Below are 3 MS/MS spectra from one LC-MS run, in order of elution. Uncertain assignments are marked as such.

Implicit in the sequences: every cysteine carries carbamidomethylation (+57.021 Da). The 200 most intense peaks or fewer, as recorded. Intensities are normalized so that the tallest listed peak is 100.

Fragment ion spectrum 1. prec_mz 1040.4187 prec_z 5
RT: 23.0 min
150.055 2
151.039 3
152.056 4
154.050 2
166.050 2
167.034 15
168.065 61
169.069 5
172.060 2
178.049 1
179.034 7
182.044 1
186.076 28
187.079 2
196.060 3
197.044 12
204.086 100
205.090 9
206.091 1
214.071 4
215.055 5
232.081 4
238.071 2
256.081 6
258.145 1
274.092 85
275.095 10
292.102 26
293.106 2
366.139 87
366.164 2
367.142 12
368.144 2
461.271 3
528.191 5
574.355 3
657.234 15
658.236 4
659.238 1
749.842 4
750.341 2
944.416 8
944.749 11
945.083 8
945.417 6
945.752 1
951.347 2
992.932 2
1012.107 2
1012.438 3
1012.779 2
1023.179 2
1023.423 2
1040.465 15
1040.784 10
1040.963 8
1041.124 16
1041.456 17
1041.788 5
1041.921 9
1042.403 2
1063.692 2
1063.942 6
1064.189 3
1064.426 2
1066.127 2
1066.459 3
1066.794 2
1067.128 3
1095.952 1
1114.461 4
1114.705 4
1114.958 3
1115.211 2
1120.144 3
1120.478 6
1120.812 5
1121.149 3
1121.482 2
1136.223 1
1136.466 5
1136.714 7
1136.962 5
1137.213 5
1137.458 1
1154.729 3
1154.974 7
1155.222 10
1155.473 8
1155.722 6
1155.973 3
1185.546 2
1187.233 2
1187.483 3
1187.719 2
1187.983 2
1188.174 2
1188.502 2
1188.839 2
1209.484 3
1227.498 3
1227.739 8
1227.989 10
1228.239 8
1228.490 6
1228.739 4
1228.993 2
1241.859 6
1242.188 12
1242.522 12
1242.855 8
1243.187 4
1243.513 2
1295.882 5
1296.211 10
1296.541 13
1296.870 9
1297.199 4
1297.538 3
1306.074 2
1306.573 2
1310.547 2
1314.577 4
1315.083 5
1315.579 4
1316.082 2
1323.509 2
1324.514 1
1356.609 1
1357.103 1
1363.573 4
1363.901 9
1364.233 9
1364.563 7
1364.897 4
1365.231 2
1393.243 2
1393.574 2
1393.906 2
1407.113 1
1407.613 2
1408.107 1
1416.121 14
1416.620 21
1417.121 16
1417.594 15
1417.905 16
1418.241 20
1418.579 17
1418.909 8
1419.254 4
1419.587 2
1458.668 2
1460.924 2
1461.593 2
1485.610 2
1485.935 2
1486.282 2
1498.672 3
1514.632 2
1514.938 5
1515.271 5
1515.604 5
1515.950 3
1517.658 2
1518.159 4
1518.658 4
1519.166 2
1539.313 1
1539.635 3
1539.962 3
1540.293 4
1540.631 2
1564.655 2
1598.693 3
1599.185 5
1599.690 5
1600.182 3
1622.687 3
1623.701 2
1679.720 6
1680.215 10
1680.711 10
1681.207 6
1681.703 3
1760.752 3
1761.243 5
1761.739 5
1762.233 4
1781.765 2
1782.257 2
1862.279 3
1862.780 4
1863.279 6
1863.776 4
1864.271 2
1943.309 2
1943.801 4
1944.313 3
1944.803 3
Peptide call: WGHSECGHKEDAAVN[+2569.9046]CTDISVQK [90%]
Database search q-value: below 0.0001 | Measured neutral mass: 5197.057 Da | Order not fixed by the main ion series: W1-H8, K9-D11, A12-V14, N15-D18, S20-K23
Fragment ions: HexNAc-2H2O (168.065); HexNAc-2H2O isotope (169.069); HexNAc-H2O (186.076); HexNAc-H2O isotope (187.079); HexNAc (204.086); HexNAc isotope (205.090); HexNAc 2nd isotope (206.091); y2-NH3 (258.145); NeuAc-H2O (274.092); NeuAc-H2O isotope (275.095); NeuAc (292.102); NeuAc isotope (293.106); HexHexNAc (366.139); HexHexNAc isotope (367.142); HexHexNAc 2nd isotope (368.144); y4 (461.271); Hex2HexNAc (528.191); y5 (574.355); HexHexNAcNeuAc (657.234); HexHexNAcNeuAc isotope (658.236); HexHexNAcNeuAc 2nd isotope (659.238); Y1+++ (944.416); Y1+++ isotope (944.749); Y1+++ 2nd isotope (945.083); Y1+++ 3rd isotope (945.417); b8 (951.347); Y2+++ (1012.107); Y2+++ isotope (1012.438); Y2+++ 2nd isotope (1012.779); Y3+++ (1066.127); Y3+++ isotope (1066.459); Y3+++ 2nd isotope (1066.794); Y3+++ 3rd isotope (1067.128); Y4+++ (1120.144); Y4+++ isotope (1120.478); Y4+++ 2nd isotope (1120.812); Y4+++ 3rd isotope (1121.149); Y0++ (1314.577); Y0++ isotope (1315.083); Y0++ 2nd isotope (1315.579); Y0++ 3rd isotope (1316.082); b11 (1323.509); b11 isotope (1324.514); Y1++ (1416.121); Y1++ isotope (1416.620); Y1++ 2nd isotope (1417.121); Y2++ (1517.658); Y2++ isotope (1518.159); Y2++ 2nd isotope (1518.658); Y2++ 3rd isotope (1519.166); b14 (1564.655); Y3++ (1598.693); Y3++ isotope (1599.185); Y3++ 2nd isotope (1599.690); Y3++ 3rd isotope (1600.182); Y4++ (1679.720); Y4++ isotope (1680.215); Y4++ 2nd isotope (1680.711); Y4++ 3rd isotope (1681.207); Y5++ (1760.752); Y5++ isotope (1761.243); Y5++ 2nd isotope (1761.739); Y5++ 3rd isotope (1762.233)

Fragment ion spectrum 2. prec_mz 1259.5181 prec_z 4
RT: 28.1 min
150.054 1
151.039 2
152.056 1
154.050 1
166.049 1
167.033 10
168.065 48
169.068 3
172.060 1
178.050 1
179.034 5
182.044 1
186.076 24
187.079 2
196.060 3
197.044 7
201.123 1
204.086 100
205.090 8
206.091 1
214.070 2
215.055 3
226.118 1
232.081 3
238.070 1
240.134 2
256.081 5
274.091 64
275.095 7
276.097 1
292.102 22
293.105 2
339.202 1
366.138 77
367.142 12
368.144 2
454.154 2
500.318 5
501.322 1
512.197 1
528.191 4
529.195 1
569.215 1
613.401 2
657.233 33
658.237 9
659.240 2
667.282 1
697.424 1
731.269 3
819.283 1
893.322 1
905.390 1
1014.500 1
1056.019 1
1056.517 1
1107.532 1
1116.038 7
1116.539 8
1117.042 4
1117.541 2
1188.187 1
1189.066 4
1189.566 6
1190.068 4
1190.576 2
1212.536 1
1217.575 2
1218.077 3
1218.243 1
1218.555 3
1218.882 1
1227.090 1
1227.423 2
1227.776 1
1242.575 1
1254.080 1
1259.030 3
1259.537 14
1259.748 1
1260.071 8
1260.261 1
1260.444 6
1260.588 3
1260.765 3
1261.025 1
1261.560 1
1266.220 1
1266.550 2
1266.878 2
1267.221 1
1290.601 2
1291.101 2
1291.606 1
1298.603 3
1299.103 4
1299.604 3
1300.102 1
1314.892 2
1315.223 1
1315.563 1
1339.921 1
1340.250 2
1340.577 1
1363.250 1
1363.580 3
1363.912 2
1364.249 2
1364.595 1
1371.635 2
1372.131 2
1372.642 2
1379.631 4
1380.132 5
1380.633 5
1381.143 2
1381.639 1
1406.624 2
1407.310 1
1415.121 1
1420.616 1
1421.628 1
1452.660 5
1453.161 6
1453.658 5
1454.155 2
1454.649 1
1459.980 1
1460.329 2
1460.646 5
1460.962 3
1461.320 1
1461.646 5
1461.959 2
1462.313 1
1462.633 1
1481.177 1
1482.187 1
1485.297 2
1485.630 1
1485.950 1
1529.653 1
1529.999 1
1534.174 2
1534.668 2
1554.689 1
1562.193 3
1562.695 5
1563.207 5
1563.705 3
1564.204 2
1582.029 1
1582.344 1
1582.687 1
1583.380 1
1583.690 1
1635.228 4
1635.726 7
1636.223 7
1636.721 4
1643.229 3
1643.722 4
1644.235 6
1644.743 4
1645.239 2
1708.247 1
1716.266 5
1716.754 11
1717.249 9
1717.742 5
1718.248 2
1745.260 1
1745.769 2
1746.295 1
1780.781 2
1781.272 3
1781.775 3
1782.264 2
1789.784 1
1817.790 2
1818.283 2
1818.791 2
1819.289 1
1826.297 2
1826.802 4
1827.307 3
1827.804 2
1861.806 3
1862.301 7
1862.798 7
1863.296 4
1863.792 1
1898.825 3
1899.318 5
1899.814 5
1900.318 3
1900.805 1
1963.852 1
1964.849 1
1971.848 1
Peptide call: not identified
Measured neutral mass: 5034.043 Da

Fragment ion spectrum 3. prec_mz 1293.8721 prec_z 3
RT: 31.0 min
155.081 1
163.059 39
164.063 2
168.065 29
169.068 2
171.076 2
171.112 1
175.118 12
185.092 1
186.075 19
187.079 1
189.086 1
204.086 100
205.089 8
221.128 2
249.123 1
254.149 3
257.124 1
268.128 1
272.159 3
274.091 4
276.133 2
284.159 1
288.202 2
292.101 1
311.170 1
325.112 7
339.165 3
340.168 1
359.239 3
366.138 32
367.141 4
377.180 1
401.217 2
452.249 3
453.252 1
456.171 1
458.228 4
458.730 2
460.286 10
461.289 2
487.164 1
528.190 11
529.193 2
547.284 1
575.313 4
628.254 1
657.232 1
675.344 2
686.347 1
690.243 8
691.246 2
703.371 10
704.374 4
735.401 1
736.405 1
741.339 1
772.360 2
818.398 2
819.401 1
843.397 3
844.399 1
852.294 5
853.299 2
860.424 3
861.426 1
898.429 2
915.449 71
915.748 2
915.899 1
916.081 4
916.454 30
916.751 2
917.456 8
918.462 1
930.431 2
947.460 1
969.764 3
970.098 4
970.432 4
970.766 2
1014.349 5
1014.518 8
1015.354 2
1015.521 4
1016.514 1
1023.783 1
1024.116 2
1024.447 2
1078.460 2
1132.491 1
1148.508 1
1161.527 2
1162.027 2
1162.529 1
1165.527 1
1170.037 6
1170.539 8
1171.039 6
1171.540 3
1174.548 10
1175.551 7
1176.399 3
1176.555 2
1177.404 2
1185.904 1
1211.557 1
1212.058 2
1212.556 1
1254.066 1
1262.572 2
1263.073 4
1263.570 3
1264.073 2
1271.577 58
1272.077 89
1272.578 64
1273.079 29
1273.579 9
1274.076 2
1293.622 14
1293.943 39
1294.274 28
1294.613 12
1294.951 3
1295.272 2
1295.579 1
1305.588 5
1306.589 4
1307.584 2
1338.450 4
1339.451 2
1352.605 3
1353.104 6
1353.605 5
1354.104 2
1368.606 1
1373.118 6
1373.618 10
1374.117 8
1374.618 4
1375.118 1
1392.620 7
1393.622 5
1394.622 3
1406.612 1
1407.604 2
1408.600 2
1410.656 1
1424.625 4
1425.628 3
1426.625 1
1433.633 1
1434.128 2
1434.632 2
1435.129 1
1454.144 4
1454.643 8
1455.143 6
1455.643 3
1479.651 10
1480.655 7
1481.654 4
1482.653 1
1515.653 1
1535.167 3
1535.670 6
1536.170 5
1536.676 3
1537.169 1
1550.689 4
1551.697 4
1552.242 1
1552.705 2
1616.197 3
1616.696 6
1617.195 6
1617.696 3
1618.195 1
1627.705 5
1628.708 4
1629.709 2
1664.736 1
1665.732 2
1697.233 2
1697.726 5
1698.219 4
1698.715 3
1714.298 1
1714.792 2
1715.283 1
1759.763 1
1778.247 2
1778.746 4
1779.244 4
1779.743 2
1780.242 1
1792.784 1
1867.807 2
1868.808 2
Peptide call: GLTFQQNASSMCVPDQDTAIR plus an N-glycan near 1541 Da; its composition is open [90%]
Measured neutral mass: 3878.594 Da
Fragment ions: HexNAc-2H2O (168.065); HexNAc-2H2O isotope (169.068); b2 (171.112); y1 (175.118); HexNAc-H2O (186.075); HexNAc-H2O isotope (187.079); HexNAc (204.086); HexNAc isotope (205.089); internal TF-CO (221.128); internal TF (249.123); b3-H2O (254.149); internal QQ (257.124); b3 (272.159); internal FQ (276.133); y2 (288.202); y3 (359.239); HexHexNAc (366.138); HexHexNAc isotope (367.141); internal TFQ (377.180); b4-H2O (401.217); internal PDQD (456.171); y8++ (458.228); y8++ isotope (458.730); y4 (460.286); y4 isotope (461.289); Hex2HexNAc (528.190); Hex2HexNAc isotope (529.193); b5 (547.284); y5 (575.313); internal PDQDTA (628.254); b6 (675.344); y6-NH3 (686.347); y6 (703.371); y6 isotope (704.374); b7-NH3 (772.360); y7 (818.398); y7 isotope (819.401); b8-NH3 (843.397); b8-NH3 isotope (844.399); b8 (860.424); b8 isotope (861.426); y8-NH3 (898.429); y8 (915.449); Y2+++ (915.748); Y2+++ isotope (916.081); b9-NH3 (930.431); b9 (947.460); Y3+++ (969.764); Y3+++ isotope (970.098); Y3+++ 2nd isotope (970.432); Y3+++ 3rd isotope (970.766); y9 (1014.518); y9 isotope (1015.521); b11-NH3 (1148.508); b11 (1165.527); Y0++ (1170.037); Y0++ isotope (1170.539); Y0++ 2nd isotope (1171.039); Y0++ 3rd isotope (1171.540); y10 (1174.548); y10 isotope (1175.551); y10 2nd isotope (1176.555); Y1++ (1271.577); Y1++ isotope (1272.077); Y1++ 2nd isotope (1272.578); Y1++ 3rd isotope (1273.079); y11 (1305.588); y11 isotope (1306.589); y11 2nd isotope (1307.584); Y2++ (1373.118); Y2++ isotope (1373.618); Y2++ 2nd isotope (1374.117); Y2++ 3rd isotope (1374.618); y12 (1392.620); y12 isotope (1393.622); y12 2nd isotope (1394.622); b13-H2O (1406.612); b13-NH3 (1407.604); b13-NH3 isotope (1408.600); b13 (1424.625); b13 isotope (1425.628); b13 2nd isotope (1426.625); Y3++ (1454.144); Y3++ isotope (1454.643); Y3++ 2nd isotope (1455.143); Y3++ 3rd isotope (1455.643); y13 (1479.651); y13 isotope (1480.655); y13 2nd isotope (1481.654); y13 3rd isotope (1482.653); Y4++ (1535.167); Y4++ isotope (1535.670); Y4++ 2nd isotope (1536.170); Y4++ 3rd isotope (1536.676); y14 (1550.689); y14 isotope (1551.697); y14 2nd isotope (1552.705); Y5++ (1616.197); Y5++ isotope (1616.696); Y5++ 2nd isotope (1617.195); Y5++ 3rd isotope (1617.696); y15 (1664.736); y15 isotope (1665.732); y16 (1792.784)

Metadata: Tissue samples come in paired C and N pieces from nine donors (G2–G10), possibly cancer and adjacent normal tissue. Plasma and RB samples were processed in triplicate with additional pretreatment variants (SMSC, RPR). Enzymatic digestion was performed using trypsin. Fragmentation | HCD.